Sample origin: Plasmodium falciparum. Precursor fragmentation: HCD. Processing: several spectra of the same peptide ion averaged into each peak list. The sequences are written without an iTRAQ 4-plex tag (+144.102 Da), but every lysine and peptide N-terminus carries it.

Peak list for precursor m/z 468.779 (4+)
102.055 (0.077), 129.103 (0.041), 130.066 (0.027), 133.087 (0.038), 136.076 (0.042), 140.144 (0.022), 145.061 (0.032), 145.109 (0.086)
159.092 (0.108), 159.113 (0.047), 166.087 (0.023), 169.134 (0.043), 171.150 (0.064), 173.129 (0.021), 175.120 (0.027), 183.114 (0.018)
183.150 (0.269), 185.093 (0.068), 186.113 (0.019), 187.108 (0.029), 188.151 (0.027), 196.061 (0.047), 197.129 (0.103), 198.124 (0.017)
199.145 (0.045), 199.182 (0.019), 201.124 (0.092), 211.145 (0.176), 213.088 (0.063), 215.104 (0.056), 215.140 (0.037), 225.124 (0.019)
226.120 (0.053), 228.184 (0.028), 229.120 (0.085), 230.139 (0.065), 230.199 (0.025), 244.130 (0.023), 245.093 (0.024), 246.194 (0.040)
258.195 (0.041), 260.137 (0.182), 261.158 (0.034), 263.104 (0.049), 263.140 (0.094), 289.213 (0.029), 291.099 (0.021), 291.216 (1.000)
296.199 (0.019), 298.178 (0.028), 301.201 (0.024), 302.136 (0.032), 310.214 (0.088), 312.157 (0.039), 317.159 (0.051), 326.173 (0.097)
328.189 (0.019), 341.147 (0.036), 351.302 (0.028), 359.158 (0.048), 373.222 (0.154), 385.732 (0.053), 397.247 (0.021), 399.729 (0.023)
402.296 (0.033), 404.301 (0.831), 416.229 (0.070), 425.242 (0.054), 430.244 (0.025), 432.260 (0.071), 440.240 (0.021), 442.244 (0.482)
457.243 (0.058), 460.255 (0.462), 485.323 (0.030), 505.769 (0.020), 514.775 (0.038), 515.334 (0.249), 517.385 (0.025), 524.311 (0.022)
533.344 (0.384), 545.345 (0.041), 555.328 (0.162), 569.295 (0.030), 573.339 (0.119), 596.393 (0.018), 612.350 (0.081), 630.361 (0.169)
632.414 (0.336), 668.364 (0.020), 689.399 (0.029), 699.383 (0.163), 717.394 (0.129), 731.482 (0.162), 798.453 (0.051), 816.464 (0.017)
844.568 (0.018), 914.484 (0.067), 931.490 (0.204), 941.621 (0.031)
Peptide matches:
  DLSIGSVDPIVVELK [very high, 99%]
PTMs: only the fixed ones
Elemental formula: C79[13C]6H146N18[15N]2O26
Monoisotopic mass: 1871.0859 Da
Protein: Plasmepsin II (PMII, Q8I6V3)
Residues: 254-268
Peaks accounted for:
E immonium 102.055
internal-GS 145.061
whole tag 145.109
internal-SV-CO 159.113
internal-VV-CO 171.150
internal-LS-CO 173.129
internal-LS-H2O 183.114
internal-PI-CO 183.150
internal-DP-CO 185.093
internal-SV 187.108
internal-VV 199.145
internal-LS 201.124
internal-PI 211.145
internal-DP 213.088
internal-VD 215.104
internal-GSV-H2O 226.120
internal-VE 229.120
internal-GSV 244.130
b1+ 260.137
y1+ 291.216
internal-SVD 302.136
internal-PIV 310.214
internal-VDP 312.157
internal-DPI 326.173
internal-VVE 328.189
internal-GSVD 359.158
b2+ 373.222
y2+ 404.301
internal-VDPI 425.242
a3+ 432.260
b3-H2O+ 442.244
b3+ 460.255
y3-H2O+ 515.334
y3+ 533.344
a4+ 545.345
b4-H2O+ 555.328
b4+ 573.339
b5-H2O+ 612.350
b5+ 630.361
y4+ 632.414
a6+ 689.399
b6-H2O+ 699.383
b6+ 717.394
y5+ 731.482
b7-H2O+ 798.453
b7+ 816.464
y6+ 844.568
b8+ 931.490
y7+ 941.621